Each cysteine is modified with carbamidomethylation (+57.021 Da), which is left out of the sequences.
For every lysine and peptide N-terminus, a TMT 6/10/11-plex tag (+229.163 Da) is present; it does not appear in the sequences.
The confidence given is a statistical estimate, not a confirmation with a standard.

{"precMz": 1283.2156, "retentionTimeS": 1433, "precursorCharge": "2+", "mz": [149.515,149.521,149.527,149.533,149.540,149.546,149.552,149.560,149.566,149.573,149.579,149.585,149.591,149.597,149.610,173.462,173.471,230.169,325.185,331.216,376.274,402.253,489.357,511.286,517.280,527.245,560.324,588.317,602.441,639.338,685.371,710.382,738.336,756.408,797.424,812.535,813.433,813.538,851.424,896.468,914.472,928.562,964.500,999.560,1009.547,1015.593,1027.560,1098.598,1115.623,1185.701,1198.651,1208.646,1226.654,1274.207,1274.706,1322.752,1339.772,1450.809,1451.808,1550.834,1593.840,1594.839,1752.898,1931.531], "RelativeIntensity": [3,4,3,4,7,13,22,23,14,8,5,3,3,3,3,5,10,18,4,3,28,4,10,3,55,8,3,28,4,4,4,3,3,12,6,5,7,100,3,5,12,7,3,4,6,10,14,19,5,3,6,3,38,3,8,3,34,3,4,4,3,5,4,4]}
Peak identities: 376.274 is y(1) +K, 489.357 is y(2) +I, 602.441 is y(3) +L, 813.538 is y(5) +PN, 928.562 is y(6) +D, 1015.593 is y(7) +S, 1185.701 is y(9) +GI, 1339.772 is y(11) +PG, 331.216 is b(1) +T, 402.253 is b(2) +A, 517.280 is b(3) +D, 588.317 is b(4) +A, 685.371 is b(5) +P, 756.408 is b(6) +A, 813.433 is b(7) +G, 914.472 is b(8) +T, 1027.560 is b(9) +L, 1098.598 is b(10) +A, 1226.654 is b(11) +Q, 1550.834 is b(15), 1752.898 is b(17) +SD, 1322.752 is y(11)-NH3, 1450.809 is y(12)-NH3, 896.468 is b(8)-H2O, 1009.547 is b(9)-H2O, 1208.646 is b(11)-H2O, 560.324 is a(4), 999.560 is a(9), 1198.651 is a(11), 1274.207 is parent-H2O++, 1274.706 is parent-NH3++, 325.185 is internal-PNL, 511.286 is internal-PAGTLA, 527.245 is internal-PGGISD, 230.169 is intact tag, 1451.808 is y(12)-NH3 iso1
Proposed peptide: TADAPAGTLAQPGGISDPNLIK - secure
Modified residues: only the fixed ones; Molecular formula: C107[13C]8H191N27[15N]2O36; Intensity explained: 73%; Backbone bonds with an ion: 18 of 21; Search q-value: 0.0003; Taxon: Chaetomium thermophilum; Order taken from the database: P12-G13, G14-I15, P18-N19

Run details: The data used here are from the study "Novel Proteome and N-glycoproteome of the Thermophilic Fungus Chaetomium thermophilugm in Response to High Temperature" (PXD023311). Source organism: Thermochaetoides thermophila. Peptides were produced with trypsin as the protease. The peptide ions were fragmented by HCD; the mass spectrometer was Q Exactive Plus.